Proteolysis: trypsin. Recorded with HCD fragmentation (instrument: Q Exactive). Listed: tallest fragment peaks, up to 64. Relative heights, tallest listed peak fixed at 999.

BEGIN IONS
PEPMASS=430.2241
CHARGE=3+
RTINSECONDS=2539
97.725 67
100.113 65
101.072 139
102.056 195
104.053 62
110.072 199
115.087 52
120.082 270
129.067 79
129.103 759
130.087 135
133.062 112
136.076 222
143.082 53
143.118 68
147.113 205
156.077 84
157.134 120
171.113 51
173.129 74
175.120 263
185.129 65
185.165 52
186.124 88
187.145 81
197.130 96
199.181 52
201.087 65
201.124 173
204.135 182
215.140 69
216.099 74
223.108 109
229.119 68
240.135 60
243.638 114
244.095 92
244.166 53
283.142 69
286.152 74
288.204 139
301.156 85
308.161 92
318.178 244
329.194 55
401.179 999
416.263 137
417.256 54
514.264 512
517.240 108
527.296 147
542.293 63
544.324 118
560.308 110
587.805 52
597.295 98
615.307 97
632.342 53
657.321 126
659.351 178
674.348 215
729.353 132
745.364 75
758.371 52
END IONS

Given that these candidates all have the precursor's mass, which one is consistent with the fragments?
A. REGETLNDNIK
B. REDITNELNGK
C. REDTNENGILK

Which one? B, REDITNELNGK.

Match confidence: 99%
Fragment matches: Imm-E 102.056, y1-H2O 129.103, y1-NH3 130.087, y1 147.113, y2-H2O 186.124, y2 204.135, b2 286.152, b5^2 308.161, y3 318.178, b3 401.179, b4 514.264, y5-H2O 542.293, y5 560.308, b5-H2O 597.295, b5 615.307, y6-NH3 657.321, y6 674.348, b6 729.353, y7-NH3 758.371